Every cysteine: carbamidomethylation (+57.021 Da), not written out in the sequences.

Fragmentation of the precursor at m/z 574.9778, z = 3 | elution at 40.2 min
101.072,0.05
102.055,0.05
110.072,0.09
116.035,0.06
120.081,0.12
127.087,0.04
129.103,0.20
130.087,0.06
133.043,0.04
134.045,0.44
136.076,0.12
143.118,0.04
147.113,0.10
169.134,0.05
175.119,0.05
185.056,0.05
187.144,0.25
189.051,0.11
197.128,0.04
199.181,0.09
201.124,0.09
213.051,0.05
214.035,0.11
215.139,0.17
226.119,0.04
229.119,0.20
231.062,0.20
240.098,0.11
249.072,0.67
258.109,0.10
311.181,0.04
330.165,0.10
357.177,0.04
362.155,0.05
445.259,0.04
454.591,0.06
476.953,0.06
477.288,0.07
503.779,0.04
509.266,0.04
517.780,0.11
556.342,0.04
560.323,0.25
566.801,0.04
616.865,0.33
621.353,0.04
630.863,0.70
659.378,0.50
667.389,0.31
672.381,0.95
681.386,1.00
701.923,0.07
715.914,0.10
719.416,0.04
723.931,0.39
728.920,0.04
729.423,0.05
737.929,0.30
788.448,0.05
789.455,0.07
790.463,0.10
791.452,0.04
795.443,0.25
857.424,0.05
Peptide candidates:
* GPRGPRPQTSLLTLDD (90%)
PTMs: none
Precursor mass error: +3.2 ppm
Explained peaks: 101.072 is immonium Q, 116.035 is y1-H2O, 127.087 is a2, 134.045 is y1, 187.144 is internal LT-CO, 197.128 is internal LT-H2O, 201.124 is internal SL, 215.139 is internal LT, 226.119 is internal PQ, 229.119 is internal LD, 231.062 is y2-H2O, 249.072 is y2, 311.181 is b3, 330.165 is internal TLD, 362.155 is y3, 509.266 is b10-NH3++, 517.780 is b10++, 621.353 is b6, 630.863 is b12++, 672.381 is b13-H2O++, 681.386 is b13++, 728.920 is b14-H2O++, 729.423 is b14-NH3++, 737.929 is b14++, 795.443 is b15++

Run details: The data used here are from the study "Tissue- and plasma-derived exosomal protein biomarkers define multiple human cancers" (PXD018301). Organisms in this study: Homo sapiens and Mus musculus. Experimental condition: strain: AsPC-1 (pancreatic cancer cell line); material: exosomes from cell culture supernatant; extract: sequential ultracentrifugation, tryptic digest. Protein digestion was performed with trypsin. Fragmentation used: HCD.